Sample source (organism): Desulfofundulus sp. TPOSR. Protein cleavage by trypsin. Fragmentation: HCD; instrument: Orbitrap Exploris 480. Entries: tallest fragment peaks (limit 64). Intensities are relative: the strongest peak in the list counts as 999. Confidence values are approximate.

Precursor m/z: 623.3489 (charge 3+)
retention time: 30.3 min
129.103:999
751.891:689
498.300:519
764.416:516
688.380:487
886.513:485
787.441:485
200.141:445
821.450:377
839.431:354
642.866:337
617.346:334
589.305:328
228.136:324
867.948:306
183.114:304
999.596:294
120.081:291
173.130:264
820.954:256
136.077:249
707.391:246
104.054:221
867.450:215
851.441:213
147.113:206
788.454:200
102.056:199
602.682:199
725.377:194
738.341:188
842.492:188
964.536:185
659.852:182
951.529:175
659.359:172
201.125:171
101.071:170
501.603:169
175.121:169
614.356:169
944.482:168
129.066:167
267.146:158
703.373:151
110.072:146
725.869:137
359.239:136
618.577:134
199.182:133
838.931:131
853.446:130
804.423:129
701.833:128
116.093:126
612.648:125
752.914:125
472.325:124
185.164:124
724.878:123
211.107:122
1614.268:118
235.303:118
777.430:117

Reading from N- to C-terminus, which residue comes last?
K = lysine.

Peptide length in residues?
17 residues.

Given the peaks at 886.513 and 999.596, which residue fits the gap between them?
The step is 113.083; leucine or isoleucine (L/I) has residue mass 113.084 and matches it.

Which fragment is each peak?
y1 = 147.113, y7 = 787.441, y8 = 886.513, y9 = 999.596, y11²⁺ = 614.356, y12²⁺ = 642.866, y13²⁺ = 707.391, y14²⁺ = 764.416, y15²⁺ = 820.954, b2 = 228.136, y1-H2O = 129.103, b2-NH3 = 211.107, b7-H2O = 738.341, b8-H2O = 851.441, a1 = 101.071, a2 = 200.141, precursor-H2O³⁺ = 617.346, immonium E = 102.056, y15²⁺ 13C = 821.450

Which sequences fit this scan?
* QVINEGDILVALGRNEK: 99%

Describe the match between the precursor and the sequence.
Expected m/z 623.3461; deviation +4.6 ppm.